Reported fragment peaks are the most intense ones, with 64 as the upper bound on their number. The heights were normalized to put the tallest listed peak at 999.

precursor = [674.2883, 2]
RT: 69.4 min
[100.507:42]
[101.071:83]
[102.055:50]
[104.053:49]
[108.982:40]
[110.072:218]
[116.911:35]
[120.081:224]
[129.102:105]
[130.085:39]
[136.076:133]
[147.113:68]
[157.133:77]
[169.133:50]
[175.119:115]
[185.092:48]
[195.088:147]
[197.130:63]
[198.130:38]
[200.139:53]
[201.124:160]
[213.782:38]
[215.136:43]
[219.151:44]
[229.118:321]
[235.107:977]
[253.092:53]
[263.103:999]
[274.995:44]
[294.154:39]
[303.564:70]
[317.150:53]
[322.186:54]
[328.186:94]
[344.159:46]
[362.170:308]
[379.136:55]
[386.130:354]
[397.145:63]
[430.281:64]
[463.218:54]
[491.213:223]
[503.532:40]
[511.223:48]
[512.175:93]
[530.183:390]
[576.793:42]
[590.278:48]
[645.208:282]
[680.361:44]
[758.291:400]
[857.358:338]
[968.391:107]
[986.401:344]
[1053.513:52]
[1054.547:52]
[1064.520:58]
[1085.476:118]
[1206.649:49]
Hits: {"DFVEVLDGSHDD": "99%"}
Modified residues: none
Elemental formula: C57H82N14O24
Share of listed intensity explained: 75%
Cleavages seen: 7 of 11
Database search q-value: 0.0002
From protein: Cubilin (CUBN, F1MKV7)
Measured neutral mass: 1346.562 Da
Termini: one end was not made by the enzyme
Interpreted peaks: 102.055: E immonium, 110.072: H immonium, 120.081: F immonium, 201.124: int(VE-28), 229.118: int(VE), 235.107: a2, 253.092: int(HD), 263.103: b2, 328.186: int(VEV), 344.159: b3-18, 362.170: b3, 386.130: y3, 397.145: int(DGSH), 463.218: a4, 491.213: b4, 512.175: y5-18, 530.183: y5, 590.278: b5, 645.208: y6, 758.291: y7, 857.358: y8, 968.391: y9-18, 986.401: y9, 1085.476: y10

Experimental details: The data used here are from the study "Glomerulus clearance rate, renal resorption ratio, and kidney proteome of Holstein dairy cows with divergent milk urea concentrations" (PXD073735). Sample species: Bos taurus. Recorded for this sample: strain: German Holstein; material: kidney cortex and medulla; medium: total mixed ration, 15% crude protein. Protease: trypsin. The experiment used Q Exactive HF as its mass spectrometer.